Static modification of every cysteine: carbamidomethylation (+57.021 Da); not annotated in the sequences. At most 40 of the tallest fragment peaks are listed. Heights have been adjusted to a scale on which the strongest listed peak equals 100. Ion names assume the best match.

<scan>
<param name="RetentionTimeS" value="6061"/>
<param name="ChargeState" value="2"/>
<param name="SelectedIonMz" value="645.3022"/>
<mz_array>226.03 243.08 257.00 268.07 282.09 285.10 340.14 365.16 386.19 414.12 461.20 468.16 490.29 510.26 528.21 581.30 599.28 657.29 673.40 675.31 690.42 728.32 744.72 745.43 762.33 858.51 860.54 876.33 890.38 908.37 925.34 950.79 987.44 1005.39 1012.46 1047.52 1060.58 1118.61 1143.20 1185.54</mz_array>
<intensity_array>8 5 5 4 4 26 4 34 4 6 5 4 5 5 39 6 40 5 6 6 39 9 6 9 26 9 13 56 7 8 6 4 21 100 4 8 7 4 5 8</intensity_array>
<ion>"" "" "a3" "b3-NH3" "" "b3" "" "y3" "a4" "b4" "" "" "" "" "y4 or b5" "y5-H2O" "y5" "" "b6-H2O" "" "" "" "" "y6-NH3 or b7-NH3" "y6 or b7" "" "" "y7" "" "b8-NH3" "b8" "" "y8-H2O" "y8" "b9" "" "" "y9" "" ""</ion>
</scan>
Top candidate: NGLENYAYSMK
Estimated probability: 0.99
Intensity explained: 71%
Bonds covered: 6 of 10
Order not shown by the fragments: N1-G2, N5-Y6, A7-Y8, M10-K11

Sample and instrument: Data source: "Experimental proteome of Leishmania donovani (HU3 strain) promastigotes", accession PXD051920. This sample is of Leishmania donovani origin. Deep proteome profiling of Leishmania donovani HU3 promastigotes used for proteogenomic re-annotation of the genome, including new protein-coding genes, N-terminal extensions and post-translational modifications. A single cultured sample was digested by different procedures (S-Trap or in-gel, trypsin or chymotrypsin) and analysed by LC-MS/MS; there are no experimental groups. Recorded for this sample: strain: HU3; material: promastigote cells; time: mid-logarithmic growth phase; medium: RPMI with 10% fetal bovine serum and hemin. The peptides result from digestion with trypsin. The measurements were made on LTQ Orbitrap Velos. Fragment masses are of low resolution, good to about 0.5 m/z.